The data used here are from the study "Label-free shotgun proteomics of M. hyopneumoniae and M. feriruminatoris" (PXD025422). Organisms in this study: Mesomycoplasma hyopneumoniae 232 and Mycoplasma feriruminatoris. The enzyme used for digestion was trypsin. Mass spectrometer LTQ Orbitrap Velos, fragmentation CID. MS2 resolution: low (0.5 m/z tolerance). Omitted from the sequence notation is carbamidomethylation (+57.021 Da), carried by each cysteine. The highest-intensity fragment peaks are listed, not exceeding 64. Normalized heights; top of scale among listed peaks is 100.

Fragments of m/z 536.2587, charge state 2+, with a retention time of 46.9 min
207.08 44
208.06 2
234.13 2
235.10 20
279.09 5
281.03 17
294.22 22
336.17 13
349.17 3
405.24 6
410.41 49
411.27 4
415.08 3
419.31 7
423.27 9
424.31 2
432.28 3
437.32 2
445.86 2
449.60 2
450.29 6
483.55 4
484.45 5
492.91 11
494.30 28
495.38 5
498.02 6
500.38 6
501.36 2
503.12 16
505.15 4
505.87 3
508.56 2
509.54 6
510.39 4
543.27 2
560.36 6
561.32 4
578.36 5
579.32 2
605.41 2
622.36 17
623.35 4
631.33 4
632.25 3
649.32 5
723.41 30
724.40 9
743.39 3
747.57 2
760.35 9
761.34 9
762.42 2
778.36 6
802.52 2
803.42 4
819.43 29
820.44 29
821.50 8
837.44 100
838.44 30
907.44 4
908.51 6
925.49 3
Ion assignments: 294.22 (y2+) | 423.27 (y3+) | 494.30 (y4+) | 622.36 (y5+) | 723.41 (y6+) | 837.44 (y7+) | 492.91 (y8++) | 235.10 (b2+) | 349.17 (b3+) | 450.29 (b4+) | 578.36 (b5+) | 649.32 (b6+) | 778.36 (b7+) | 925.49 (b8+) | 405.24 (y3-H2O+) | 605.41 (y5-NH3+) | 819.43 (y7-H2O+) | 820.44 (y7-NH3+) | 410.41 (y7-H2O++) | 432.28 (b4-H2O+) | 560.36 (b5-H2O+) | 631.33 (b6-H2O+) | 760.35 (b7-H2O+) | 761.34 (b7-NH3+) | 907.44 (b8-H2O+) | 207.08 (a2+) | 424.31 (y3+ isotope) | 495.38 (y4+ isotope) | 579.32 (b5+ isotope) | 623.35 (y5+ isotope) | 724.40 (y6+ isotope) | 762.42 (b7-NH3+ isotope) | 821.50 (y7-NH3+ isotope) | 838.44 (y7+ isotope)
Top candidate: SFNTQAEFK
Confidence in the match: high, 99%
Alternative assignments: nothing close
Mods: none
Calculated mass: 1070.5033 Da
Explained intensity: 78%
Source protein: DUF1410 domain-containing protein (mhp447, Q600K8)
Species: Mesomycoplasma hyopneumoniae
Observed mass: 1070.503 Da
Order not fixed by the main ion series: none